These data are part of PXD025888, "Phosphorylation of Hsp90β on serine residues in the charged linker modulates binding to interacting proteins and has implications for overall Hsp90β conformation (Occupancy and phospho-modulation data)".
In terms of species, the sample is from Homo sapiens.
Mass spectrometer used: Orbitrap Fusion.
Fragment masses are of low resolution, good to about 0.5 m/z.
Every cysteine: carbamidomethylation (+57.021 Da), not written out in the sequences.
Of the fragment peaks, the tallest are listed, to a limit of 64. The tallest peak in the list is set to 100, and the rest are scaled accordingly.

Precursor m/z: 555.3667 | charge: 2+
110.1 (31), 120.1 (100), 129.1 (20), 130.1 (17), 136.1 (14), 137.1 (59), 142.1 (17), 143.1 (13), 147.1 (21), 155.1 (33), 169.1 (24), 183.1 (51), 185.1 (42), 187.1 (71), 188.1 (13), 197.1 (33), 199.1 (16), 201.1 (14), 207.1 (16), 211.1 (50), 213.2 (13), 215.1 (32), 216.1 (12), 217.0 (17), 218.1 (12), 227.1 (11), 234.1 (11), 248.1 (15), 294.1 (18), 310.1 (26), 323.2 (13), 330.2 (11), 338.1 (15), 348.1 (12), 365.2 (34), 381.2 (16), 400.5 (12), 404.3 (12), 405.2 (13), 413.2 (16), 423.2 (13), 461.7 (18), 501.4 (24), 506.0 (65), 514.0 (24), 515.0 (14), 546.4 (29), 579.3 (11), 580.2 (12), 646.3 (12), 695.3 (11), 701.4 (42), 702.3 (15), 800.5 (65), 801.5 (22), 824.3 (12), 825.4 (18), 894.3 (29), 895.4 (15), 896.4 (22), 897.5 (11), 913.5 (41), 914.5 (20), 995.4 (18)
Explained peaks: y1-H2O = 137.1 | y1 = 155.1 | a2 = 169.1 | b2 = 197.1 | b3 = 310.1 | y3 = 365.2 | a4 = 381.2 | y4 = 501.4 | y9²⁺ = 506.0 | precursor-H2O²⁺ = 546.4 | y6 = 701.4 | y6+i = 702.3 | y7 = 800.5 | y7+i = 801.5 | b8-NH3 = 825.4 | y8 = 913.5 | y8+i = 914.5
Proposed peptide: VPLVAEK[Label:13C(6)15N(2)]PLK[Label:13C(6)15N(2)]
Probability correct: 99%
Theoretical neutral mass: 1108.7191 Da
Share of listed intensity explained: 37%